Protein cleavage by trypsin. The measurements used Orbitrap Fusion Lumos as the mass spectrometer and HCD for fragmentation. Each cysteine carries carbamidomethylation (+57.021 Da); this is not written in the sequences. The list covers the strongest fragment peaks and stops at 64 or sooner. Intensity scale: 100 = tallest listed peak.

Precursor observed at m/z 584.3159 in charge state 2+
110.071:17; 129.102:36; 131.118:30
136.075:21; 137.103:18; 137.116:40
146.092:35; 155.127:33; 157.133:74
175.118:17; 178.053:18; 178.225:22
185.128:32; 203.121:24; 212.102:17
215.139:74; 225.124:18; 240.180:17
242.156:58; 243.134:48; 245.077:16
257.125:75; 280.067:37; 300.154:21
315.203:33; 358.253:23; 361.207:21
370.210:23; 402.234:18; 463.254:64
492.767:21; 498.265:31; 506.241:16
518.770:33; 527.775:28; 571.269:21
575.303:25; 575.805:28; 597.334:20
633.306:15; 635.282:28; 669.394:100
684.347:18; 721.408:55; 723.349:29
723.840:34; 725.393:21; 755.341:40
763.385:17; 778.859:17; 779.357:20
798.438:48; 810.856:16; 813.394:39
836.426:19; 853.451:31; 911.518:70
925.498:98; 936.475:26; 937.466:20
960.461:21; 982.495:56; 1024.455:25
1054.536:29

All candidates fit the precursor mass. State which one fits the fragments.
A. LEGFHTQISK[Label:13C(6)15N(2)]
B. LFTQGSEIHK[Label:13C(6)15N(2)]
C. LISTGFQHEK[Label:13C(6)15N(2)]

A
Matched fragment ions of the b and y series: 11 for A, 3 for B and 3 for C.

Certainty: high
Peak annotations:
mz,ion
110.07,imm(H)
137.12,y1-H2O
155.13,y1
215.14,a2
225.12,b2-H2O
242.16,y2
243.13,b2
300.15,b3
361.21,y6++
463.25,y8++
518.77,y9-H2O++
527.78,y9++
575.30,p-H2O++
575.81,p-NH3++
721.41,y6
813.39,b7
925.50,y8
1054.54,y9